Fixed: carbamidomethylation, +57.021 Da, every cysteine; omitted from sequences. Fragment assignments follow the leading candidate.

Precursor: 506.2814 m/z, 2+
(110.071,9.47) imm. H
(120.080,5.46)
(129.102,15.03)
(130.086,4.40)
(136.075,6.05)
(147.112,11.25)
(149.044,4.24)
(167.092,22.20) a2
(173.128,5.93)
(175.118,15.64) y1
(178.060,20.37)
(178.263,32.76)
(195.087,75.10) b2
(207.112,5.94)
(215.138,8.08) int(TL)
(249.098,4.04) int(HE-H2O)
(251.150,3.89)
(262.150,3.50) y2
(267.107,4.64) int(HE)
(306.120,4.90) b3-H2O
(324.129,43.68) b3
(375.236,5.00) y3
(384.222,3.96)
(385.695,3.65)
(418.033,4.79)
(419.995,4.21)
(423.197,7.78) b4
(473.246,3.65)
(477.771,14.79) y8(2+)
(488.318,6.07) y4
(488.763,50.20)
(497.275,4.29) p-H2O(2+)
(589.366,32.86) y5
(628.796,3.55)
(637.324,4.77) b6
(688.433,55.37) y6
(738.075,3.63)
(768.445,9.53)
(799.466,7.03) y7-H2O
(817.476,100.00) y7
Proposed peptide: GHEVTLISR [secure, 99%]
Formula: C43H74N14O14 | Theoretical neutral mass: 1010.5509 Da | Observed mass: 1010.548 Da

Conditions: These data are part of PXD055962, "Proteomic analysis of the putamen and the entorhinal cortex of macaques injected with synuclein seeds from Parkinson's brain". The sample: organism: Papio (baboon). Proteins were subjected to digestion with trypsin. Fragmentation by HCD; spectra measured on Orbitrap Fusion Lumos.